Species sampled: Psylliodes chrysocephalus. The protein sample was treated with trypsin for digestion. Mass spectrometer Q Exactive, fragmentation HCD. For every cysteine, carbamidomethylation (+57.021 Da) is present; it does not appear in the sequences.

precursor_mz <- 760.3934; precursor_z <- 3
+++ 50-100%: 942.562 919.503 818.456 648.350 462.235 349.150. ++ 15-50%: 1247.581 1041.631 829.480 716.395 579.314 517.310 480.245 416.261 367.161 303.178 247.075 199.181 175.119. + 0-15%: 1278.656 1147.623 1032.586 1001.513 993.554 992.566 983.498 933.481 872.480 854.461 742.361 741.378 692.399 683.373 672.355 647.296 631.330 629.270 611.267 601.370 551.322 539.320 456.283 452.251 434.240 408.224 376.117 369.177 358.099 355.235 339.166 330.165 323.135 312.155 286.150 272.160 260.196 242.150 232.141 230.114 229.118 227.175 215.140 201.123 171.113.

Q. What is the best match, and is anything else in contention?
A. ILQTTDSLEMDLTGIMTLQR
How sure: 99%

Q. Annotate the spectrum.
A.
- y1, 175.119
- y2, 303.178
- y3, 416.261
- y4, 517.310
- y5, 648.350
- y7, 818.456
- y8, 919.503
- y9, 1032.586
- y10, 1147.623
- y11, 1278.656
- b2, 227.175
- b3, 355.235
- b4, 456.283
- b6, 672.355
- b8, 872.480
- b9, 1001.513
- b11, 1247.581
- y2-17, 286.150
- y5-17, 631.330
- b5-18, 539.320
- b7-18, 741.378
- b7-17, 742.361
- b8-18, 854.461
- b9-18, 983.498
- a2, 199.181
- int(GI), 171.113
- int(SL), 201.123
- int(LT), 215.140
- int(DL), 229.118
- int(QT), 230.114
- int(LQ), 242.150
- int(MD), 247.075
- int(LTG), 272.160
- int(SLE-18), 312.155
- int(SLE), 330.165
- int(EMD), 376.117

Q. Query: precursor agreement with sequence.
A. The error is +1.5 ppm relative to the theoretical m/z of 760.3922.

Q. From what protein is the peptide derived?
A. Spectrin beta chain (PSYICH_LOCUS1264, A0A9P0CIG6), residues 973 to 992.

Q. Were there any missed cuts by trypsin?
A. No missed cleavages.

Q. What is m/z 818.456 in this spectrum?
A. Assignment for m/z 818.456: y7, i.e. the last 7 residues (GIMTLQR), charge 1+.